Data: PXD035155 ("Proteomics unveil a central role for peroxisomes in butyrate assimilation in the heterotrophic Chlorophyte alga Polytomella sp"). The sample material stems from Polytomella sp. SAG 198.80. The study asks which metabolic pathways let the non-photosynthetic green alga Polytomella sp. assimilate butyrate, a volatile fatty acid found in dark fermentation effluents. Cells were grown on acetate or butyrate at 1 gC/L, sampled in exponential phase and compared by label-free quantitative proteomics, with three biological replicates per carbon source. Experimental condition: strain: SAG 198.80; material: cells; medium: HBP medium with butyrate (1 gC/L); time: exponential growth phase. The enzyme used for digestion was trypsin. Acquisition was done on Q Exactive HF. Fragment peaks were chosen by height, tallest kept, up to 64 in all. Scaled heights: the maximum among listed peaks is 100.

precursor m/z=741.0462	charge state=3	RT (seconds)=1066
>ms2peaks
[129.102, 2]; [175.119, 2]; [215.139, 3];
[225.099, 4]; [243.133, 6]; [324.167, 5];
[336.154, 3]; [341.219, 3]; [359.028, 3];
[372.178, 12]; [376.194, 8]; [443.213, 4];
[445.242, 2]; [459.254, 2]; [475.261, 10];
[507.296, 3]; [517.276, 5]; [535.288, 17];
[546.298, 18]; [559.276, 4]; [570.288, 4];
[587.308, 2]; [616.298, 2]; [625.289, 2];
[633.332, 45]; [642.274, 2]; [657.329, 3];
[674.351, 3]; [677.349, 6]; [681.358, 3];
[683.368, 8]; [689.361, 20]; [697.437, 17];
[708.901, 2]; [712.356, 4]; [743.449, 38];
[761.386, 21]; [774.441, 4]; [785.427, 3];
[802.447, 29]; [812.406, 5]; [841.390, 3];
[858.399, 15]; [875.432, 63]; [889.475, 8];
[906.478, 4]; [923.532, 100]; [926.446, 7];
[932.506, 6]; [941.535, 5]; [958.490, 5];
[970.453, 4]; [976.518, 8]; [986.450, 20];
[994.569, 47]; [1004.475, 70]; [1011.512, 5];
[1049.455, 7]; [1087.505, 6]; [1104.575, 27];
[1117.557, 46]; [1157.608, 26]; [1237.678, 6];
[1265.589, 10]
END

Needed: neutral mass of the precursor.
Neutral mass = 3 × (m/z − 1.00728) = 2220.117 Da.

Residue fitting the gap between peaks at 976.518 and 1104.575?
Measured gap 128.057 versus residue mass 128.059: a match to glutamine (Q).

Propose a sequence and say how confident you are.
{"KATAYPGISSQLENQSAVNSR": "almost certain, 99%"}

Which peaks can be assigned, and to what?
y1: 175.119
int(TAY): 336.154
y3: 376.194
b9²⁺: 445.242
y4: 475.261
a5: 507.296
b5-H2O: 517.276
b5: 535.288
y5: 546.298
int(PGISSQ): 570.288
y6-NH3: 616.298
y6: 633.332
b7: 689.361
y7: 761.386
b8-NH3: 785.427
b8: 802.447
y8-NH3: 858.399
y8: 875.432
b9: 889.475
b10-H2O: 958.490
b10: 976.518
y9: 1004.475
b11: 1104.575
y10: 1117.557
Probably mixed in: LEEIAPEPSLRPK (2+, m/z 739.91): b2 243.133, b3 372.178, y6 697.437, y8 923.532, y9 994.569